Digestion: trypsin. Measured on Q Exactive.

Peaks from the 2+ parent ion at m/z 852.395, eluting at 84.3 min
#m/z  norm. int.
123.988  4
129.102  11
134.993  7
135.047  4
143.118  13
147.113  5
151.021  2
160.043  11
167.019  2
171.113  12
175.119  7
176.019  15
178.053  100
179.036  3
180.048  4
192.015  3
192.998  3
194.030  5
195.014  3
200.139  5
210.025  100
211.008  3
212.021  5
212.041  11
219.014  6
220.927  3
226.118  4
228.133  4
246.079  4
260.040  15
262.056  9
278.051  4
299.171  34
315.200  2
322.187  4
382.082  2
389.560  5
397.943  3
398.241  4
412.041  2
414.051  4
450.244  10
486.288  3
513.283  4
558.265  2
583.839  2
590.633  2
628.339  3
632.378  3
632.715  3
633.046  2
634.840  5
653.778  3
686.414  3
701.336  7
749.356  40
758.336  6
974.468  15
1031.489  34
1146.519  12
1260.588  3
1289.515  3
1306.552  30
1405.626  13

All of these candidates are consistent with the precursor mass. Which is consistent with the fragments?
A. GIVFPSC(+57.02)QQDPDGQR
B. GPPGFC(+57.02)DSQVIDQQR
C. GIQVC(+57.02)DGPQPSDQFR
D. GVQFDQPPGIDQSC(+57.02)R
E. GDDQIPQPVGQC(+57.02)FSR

(C)
Ion matches (b and y): 2 for A, 1 for B, 14 for C, 1 for D and 1 for E.

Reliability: near certain
Ions assigned: a(2) (143.118) | b(2) (171.113) | y(1) (175.119) | b(3) (299.171) | y(2) (322.187) | b(4) (398.241) | y(3) (450.244) | b(5) (558.265) | y(11)++ (653.778) | y(6) (749.356) | y(13)-H2O++ (758.336) | y(8) (974.468) | y(9) (1031.489) | y(10) (1146.519) | y(11)-NH3 (1289.515) | y(11) (1306.552) | y(12) (1405.626)